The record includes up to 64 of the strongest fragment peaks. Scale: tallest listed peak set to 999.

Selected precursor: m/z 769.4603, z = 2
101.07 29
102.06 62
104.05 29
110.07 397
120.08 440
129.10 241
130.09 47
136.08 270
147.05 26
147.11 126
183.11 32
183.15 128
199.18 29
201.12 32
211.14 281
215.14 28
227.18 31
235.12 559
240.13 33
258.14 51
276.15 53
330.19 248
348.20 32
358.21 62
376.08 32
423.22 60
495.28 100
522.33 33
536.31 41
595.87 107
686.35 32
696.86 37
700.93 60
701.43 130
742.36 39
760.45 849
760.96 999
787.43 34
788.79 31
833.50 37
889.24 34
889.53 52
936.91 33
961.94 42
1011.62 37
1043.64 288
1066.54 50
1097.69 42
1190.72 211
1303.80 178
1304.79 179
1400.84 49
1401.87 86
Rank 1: HPLFPLLALIFEK - 50%; or HPLFPLLALLFEK - 50%
Mass alone cannot separate the I and L versions.
Precursor neutral mass: 1536.906 Da
Explained peaks, taking the likeliest candidate: 102.06 [immonium E] | 110.07 [immonium H] | 120.08 [immonium F] | 129.10 [y1-18] | 130.09 [y1-17] | 147.11 [y1] | 183.15 [internal PL-28] | 199.18 [internal LL-28] | 211.14 [internal PL] | 227.18 [internal LL] | 235.12 [b2] | 258.14 [y2-18] | 276.15 [y2] | 330.19 [b3-18] | 348.20 [b3] | 358.21 [internal PLF] | 423.22 [y3] | 495.28 [b4] | 522.33 [y9^2] | 536.31 [y4] | 595.87 [y10^2] | 700.93 [y12^2] | 760.45 [p-18^2] | 760.96 [p-17^2] | 833.50 [y7] | 889.53 [b8] | 1043.64 [y9] | 1097.69 [b10-18] | 1190.72 [y10] | 1303.80 [y11] | 1304.79 [y11 isotope] | 1400.84 [y12]

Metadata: Species of origin: Homo sapiens. The sample: extract: K-GG peptide immunoprecipitation; treatment: none. Note that fragmentation was by HCD.